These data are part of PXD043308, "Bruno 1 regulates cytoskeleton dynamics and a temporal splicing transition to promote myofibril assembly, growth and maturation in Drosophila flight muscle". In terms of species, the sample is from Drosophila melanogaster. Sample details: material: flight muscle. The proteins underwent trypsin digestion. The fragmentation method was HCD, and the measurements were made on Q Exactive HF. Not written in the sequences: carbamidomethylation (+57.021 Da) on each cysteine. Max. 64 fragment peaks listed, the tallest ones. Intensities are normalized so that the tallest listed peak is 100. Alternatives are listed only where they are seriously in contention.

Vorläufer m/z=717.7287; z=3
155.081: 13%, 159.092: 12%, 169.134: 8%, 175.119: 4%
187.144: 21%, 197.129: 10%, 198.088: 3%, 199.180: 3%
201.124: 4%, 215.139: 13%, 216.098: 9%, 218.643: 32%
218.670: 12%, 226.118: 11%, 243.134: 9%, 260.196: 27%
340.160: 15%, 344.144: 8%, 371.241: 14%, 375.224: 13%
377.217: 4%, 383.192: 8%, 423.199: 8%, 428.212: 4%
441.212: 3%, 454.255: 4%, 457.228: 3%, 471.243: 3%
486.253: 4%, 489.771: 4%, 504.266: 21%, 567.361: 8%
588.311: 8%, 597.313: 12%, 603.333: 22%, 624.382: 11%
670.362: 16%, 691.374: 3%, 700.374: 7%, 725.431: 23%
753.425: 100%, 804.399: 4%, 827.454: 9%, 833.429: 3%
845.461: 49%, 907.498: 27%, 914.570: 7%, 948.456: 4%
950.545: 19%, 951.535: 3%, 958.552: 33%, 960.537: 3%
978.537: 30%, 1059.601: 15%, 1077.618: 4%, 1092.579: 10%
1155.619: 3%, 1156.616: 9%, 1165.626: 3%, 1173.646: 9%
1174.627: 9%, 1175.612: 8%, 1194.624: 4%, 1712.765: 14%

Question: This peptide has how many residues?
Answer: The peptide has 20 residues.

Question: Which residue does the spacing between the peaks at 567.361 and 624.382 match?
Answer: It works out to 57.021, which fits glycine (G) (residue mass 57.021).

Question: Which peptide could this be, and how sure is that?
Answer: TIRPVGEPGANTLELVEDLK
Chance of being right: 99%

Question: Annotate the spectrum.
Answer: 155.081 internal PG, 187.144 a2, 197.129 b2-H2O, 198.088 internal NT-H2O, 215.139 b2, 216.098 internal NT, 226.118 internal PGA, 243.134 internal LE, 260.196 y2, 340.160 internal PGAN, 344.144 internal VED, 371.241 b3, 375.224 y3, 377.217 b7++, 383.192 internal PVGE, 441.212 internal PGANT, 454.255 b9++, 457.228 internal LVED, 471.243 internal ELVE, 486.253 y4-H2O, 489.771 b10++, 504.266 y4, 567.361 b5, 588.311 b12-H2O++, 597.313 b12++, 603.333 y5, 624.382 b6, 725.431 a7, 753.425 b7, 827.454 y7-H2O, 833.429 y16-H2O++, 845.461 y7, 907.498 b9, 950.545 a10, 958.552 y8, 960.537 b10-H2O, 978.537 b10, 1059.601 y9, 1092.579 b11, 1155.619 y10-H2O, 1156.616 y10-NH3, 1173.646 y10, 1175.612 b12-H2O

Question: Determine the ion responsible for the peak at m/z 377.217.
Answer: That's b7++ at m/z 377.217, in other words the first 7 residues (TIRPVGE), charge 2+.